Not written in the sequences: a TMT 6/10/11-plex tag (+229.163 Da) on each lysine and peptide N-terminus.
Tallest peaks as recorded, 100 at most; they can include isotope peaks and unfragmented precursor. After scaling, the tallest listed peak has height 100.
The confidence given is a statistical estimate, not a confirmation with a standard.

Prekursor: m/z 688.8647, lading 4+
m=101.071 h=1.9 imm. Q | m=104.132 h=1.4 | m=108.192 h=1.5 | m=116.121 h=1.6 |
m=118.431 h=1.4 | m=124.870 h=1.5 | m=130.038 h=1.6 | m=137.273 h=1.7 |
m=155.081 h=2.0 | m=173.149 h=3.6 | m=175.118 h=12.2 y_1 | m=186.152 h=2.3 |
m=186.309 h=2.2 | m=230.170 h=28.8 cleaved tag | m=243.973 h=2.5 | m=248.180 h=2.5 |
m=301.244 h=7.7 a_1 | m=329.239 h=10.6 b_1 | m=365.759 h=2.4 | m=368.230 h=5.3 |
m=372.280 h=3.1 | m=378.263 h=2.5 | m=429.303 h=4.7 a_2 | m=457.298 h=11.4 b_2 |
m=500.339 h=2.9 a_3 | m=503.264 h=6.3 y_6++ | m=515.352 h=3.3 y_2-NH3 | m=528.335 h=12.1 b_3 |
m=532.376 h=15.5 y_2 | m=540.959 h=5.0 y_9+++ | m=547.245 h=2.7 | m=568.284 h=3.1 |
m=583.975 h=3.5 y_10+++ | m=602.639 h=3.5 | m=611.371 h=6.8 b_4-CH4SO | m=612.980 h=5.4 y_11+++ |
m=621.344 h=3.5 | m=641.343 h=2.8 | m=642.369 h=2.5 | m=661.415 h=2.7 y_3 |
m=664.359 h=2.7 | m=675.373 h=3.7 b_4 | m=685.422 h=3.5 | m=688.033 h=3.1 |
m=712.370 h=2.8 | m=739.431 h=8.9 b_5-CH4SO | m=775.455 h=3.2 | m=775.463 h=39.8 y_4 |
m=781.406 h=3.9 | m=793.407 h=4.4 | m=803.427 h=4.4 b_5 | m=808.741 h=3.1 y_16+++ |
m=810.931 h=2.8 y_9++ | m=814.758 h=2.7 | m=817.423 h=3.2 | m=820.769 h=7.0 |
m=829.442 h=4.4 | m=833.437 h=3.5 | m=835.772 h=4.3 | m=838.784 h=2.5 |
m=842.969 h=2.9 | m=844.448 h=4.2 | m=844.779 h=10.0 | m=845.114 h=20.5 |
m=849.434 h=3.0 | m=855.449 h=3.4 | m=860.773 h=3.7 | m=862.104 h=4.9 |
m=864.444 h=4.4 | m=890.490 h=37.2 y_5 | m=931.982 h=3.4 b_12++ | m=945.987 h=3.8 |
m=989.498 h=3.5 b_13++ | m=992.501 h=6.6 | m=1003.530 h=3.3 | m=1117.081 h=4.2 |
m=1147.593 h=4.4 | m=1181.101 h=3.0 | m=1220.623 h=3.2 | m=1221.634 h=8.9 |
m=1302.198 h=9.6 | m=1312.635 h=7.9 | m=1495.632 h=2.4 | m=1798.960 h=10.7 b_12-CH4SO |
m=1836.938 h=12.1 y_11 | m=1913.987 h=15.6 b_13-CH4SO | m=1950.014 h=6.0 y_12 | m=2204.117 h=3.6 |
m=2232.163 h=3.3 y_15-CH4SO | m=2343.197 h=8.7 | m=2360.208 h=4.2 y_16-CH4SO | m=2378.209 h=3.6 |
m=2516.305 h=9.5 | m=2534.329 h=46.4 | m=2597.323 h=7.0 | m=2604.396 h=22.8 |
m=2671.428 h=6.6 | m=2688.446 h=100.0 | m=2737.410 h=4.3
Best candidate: VQAM(ox)QISEKEEDDNEKR
Confidence in the match: high
Alternative assignments: nothing close
Modifications: oxidation on M4; Mass error: -0.7 ppm; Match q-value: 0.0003; Order not fixed by the main ion series: K9-E11

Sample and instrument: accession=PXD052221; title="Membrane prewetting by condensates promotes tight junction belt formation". Sample: Canis lupus familiaris. Recorded for this sample: strain: MDCK-II. The digestion used trypsin. The mass spectrometer was Orbitrap Fusion Lumos.